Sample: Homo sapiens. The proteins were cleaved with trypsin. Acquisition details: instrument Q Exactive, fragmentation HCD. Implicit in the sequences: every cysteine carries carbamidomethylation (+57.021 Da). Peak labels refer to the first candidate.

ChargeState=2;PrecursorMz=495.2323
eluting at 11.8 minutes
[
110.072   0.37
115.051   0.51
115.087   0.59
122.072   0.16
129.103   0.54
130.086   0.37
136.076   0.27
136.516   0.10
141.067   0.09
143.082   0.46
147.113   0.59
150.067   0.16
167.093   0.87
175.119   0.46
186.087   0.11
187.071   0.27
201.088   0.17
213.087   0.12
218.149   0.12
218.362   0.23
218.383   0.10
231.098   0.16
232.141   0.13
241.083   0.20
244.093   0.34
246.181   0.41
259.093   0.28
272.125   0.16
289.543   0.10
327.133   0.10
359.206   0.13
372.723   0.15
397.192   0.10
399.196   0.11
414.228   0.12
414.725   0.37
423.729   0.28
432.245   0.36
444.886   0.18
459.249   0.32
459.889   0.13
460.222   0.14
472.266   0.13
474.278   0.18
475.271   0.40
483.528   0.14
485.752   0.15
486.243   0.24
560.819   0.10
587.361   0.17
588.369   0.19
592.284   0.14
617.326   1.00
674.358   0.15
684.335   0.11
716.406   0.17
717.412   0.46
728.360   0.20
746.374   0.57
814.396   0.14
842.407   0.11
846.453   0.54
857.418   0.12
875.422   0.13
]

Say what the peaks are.
617.33 y6+
147.11 y1+
746.37 y7+
129.10 y1-H2O+
115.05 b2+
246.18 y2+
130.09 y1-NH3+
432.25 y4+
244.09 b3+
728.36 y7-H2O+
875.42 y8+

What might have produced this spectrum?
GGEEGQGEVK
Confidence: secure, 99%

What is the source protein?
Cerebellar degeneration-related protein 2-like (CDR2L, Q86X02), residues 403 to 412.

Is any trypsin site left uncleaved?
No missed cleavages.

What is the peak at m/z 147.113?
The peak at m/z 147.113 is the ion y1+, which here means the last residue (K), charge 1+.

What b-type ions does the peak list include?
b2 and b3.